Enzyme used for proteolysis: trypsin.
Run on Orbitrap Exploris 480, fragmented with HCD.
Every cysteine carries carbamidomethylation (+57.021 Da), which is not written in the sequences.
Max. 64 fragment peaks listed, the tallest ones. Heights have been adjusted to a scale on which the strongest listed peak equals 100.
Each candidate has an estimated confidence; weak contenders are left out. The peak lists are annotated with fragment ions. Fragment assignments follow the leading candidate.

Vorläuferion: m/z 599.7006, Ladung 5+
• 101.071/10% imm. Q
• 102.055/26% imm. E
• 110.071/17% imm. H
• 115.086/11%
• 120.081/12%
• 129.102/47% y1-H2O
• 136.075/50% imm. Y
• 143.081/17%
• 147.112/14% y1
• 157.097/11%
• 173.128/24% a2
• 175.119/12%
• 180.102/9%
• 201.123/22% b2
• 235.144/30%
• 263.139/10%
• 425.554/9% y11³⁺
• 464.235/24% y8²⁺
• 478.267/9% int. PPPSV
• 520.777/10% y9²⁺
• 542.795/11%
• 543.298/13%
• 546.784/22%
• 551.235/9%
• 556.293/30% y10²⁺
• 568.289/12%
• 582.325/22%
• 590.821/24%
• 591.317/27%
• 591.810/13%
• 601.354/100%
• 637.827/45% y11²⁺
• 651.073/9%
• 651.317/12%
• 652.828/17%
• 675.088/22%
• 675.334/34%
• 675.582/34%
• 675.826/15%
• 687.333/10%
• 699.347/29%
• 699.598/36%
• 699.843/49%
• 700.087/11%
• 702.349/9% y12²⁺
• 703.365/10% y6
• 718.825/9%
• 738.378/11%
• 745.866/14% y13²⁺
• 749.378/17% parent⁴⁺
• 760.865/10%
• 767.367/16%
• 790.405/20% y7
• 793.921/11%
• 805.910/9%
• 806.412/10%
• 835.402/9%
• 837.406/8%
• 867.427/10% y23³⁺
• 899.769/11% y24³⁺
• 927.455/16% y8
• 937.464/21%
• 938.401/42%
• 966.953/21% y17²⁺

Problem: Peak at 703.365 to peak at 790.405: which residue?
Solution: Measured gap 87.040 versus residue mass 87.032: a match to serine (S).

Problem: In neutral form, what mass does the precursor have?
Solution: It comes to 2993.467 Da, via (m/z − 1.00728) × 5.

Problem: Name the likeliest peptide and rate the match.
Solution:
* ISPPPSVQQKPETDSEYAIHSAEEARK (confidence 0.99)

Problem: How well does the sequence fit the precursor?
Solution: Using the theoretical m/z of 599.7019, one obtains an error of -2.1 ppm.

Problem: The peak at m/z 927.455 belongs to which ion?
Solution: It is y8 at m/z 927.455: the last 8 residues (HSAEEARK), charge 1+.

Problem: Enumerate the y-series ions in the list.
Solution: y1, y6, y7, y8, y9, y10, y11, y12, y13, y17, y23 and y24.

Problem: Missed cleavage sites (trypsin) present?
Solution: 1; cleavage was missed after R26.